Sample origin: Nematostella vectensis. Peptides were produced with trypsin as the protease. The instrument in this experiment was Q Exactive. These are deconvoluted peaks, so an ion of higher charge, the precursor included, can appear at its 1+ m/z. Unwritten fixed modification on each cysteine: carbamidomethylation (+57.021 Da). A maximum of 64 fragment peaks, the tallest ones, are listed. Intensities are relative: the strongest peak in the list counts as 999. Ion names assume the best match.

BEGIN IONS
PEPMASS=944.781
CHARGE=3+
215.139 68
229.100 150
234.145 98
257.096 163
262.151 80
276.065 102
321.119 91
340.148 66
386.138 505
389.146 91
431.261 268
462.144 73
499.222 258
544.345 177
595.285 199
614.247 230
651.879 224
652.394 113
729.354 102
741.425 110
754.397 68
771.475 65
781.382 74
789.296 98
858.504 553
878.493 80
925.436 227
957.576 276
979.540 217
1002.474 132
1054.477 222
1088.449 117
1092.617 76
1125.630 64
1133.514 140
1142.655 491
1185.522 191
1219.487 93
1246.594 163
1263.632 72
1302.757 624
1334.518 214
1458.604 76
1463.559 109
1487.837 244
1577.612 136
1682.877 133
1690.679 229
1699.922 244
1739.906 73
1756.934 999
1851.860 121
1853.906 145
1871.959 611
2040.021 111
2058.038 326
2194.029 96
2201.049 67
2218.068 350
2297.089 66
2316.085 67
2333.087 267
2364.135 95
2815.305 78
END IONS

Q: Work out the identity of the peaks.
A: y4 at 431.261, y5 +I at 544.345, y7 +NI at 771.475, y8 +S at 858.504, y9 +V at 957.576, y11 +GQ at 1142.655, b2 +IT at 215.139, b9 at 1088.449, b10 +M at 1219.487, b11 +D at 1334.518, b12 +E at 1463.559, b13 +N at 1577.612, b13^2 at 789.296, b14 +L at 1690.679, y11-17 at 1125.630

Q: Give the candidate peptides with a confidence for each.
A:
- ITNDDREDEMDENLGQVSNIIGNLK, 0.99